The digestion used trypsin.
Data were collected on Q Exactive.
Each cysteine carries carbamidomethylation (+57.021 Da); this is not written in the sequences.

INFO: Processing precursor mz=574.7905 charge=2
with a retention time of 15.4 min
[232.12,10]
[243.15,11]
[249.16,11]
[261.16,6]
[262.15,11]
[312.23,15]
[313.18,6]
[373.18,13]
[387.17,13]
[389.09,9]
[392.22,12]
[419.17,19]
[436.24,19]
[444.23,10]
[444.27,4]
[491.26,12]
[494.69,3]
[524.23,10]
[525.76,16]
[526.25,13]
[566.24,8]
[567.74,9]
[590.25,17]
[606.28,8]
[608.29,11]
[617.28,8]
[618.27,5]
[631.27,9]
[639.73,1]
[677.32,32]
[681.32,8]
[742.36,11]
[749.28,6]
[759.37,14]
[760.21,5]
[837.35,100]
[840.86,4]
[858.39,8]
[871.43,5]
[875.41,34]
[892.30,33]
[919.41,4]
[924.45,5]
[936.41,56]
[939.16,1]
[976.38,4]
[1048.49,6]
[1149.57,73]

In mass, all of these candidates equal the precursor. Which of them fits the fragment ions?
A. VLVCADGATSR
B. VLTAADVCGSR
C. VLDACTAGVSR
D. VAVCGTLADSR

Answer: A
The b and y ions that match come to 8 for A, 2 for B, 2 for C and 1 for D.

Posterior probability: 99%
Matched peaks:
| m/z | ion |
|---|---|
| 262.15 | y2 |
| 312.23 | b3 |
| 419.17 | y8++ |
| 444.23 | int. LVCA |
| 491.26 | y5 |
| 606.28 | y6 |
| 677.32 | y7 |
| 837.35 | y8 |
| 936.41 | y9 |